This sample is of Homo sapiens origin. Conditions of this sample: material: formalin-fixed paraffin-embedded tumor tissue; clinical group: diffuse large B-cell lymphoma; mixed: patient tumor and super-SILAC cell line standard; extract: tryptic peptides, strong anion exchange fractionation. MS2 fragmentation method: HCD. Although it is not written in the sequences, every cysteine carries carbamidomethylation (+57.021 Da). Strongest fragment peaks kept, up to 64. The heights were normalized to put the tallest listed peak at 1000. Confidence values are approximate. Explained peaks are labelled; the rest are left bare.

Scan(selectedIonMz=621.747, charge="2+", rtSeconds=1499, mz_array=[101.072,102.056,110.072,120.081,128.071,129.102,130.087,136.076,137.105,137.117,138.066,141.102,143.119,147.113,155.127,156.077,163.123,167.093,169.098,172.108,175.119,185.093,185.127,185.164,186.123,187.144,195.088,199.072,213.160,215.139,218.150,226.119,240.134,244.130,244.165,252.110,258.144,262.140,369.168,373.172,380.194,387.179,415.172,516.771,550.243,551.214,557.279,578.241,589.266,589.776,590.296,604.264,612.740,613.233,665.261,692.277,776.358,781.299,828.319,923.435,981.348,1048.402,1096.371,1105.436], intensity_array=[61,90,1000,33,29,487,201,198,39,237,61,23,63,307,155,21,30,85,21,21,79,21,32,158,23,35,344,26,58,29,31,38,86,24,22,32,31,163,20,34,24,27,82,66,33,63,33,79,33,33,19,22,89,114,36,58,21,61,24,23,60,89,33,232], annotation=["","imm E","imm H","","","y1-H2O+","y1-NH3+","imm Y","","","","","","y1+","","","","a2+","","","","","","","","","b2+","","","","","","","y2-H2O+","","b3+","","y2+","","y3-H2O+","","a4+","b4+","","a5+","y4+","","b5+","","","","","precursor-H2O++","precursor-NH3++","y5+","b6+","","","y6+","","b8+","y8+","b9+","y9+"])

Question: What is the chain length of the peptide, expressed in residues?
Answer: 10 residues long.

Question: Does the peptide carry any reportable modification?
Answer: None.

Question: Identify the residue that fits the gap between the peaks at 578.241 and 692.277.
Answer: Delta = 114.036; match: asparagine (N) (residue mass 114.043).

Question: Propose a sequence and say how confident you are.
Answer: HGGYYNCEDK (secure)

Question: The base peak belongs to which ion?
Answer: m/z: 110.072 | Ion: imm H | Description: the immonium ion of histidine

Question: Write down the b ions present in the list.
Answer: b2, b3, b4, b5, b6, b8 and b9.